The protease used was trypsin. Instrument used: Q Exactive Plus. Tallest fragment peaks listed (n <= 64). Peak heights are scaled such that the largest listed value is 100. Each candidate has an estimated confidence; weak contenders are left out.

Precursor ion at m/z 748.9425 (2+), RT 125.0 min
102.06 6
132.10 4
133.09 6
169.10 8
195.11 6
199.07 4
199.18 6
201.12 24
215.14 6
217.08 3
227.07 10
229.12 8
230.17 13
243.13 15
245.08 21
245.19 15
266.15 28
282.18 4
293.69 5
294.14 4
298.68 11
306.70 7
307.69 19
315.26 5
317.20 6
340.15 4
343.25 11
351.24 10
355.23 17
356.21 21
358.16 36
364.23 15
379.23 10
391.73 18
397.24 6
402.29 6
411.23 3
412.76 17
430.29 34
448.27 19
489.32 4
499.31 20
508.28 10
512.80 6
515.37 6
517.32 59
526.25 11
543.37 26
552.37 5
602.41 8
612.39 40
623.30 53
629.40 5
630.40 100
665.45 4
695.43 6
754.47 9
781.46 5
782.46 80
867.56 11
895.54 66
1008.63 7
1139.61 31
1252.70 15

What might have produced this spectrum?
  [TMT6plex]-LSLSPPAIEDLL (0.99)

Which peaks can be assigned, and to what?
102.06 is imm(E) | 132.10 is y1 | 230.17 is whole tag | 245.19 is y2 | 266.15 is int. PPA | 282.18 is int. PAI | 315.26 is a1 | 340.15 is int. IED-H2O | 343.25 is b1 | 358.16 is int. IED | 379.23 is int. PPAI | 402.29 is a2 | 411.23 is int. PAIE | 430.29 is b2 | 508.28 is int. PPAIE | 515.37 is a3 | 526.25 is int. PAIED | 543.37 is b3 | 602.41 is a4 | 612.39 is b4-H2O | 623.30 is int. PPAIED | 630.40 is b4 | 895.54 is b7 | 1008.63 is b8 | 1252.70 is b10

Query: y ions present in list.
y1 and y2.